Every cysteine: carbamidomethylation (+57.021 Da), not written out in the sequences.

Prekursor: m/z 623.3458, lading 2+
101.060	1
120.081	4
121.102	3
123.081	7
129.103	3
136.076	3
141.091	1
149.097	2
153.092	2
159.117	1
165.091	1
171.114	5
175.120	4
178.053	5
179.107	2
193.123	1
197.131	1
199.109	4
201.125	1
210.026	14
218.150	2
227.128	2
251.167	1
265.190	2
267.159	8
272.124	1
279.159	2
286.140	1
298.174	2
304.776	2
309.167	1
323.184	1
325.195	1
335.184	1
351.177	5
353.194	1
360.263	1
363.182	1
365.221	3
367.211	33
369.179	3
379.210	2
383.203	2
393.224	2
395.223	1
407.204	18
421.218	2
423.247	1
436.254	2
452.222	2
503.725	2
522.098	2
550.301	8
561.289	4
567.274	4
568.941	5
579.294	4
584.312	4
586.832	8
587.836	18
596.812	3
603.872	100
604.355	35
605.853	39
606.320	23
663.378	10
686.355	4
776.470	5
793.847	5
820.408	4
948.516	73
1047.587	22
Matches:
#1 TPVGDILNAFAK 99%
PTMs: none
Calculated monoisotopic mass: 1244.6765 Da
Precursor error: +0.4 ppm
Share of listed intensity explained: 27%
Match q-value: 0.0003
Source protein: Putative ABC transporter (CrMRP2, Q50JT7)
Location: 896-907
Organism: Chlamydomonas reinhardtii
Fragment ions: 218.150 -> y2 +AK, 365.221 -> y3 +F, 436.254 -> y4 +A, 550.301 -> y5 +N, 663.378 -> y6 +L, 776.470 -> y7 +I, 948.516 -> y9 +GD, 1047.587 -> y10 +V, 199.109 -> b2 +TP, 298.174 -> b3 +V, 129.103 -> y1-H2O, 201.125 -> y2-NH3, 452.222 -> b5-H2O, 171.114 -> a2, 272.124 -> internal-VGD, 286.140 -> internal-GDI, 369.179 -> internal-PVGD, 120.081 -> imm. F

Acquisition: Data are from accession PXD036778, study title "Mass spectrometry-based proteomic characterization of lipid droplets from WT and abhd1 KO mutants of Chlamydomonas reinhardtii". Organism: Chlamydomonas reinhardtii. Recorded for this sample: material: isolated lipid droplets; treatment: nitrogen starvation; genotype: abhd1-1 knockout. Proteolysis was carried out with trypsin. Instrument | Q Exactive HF.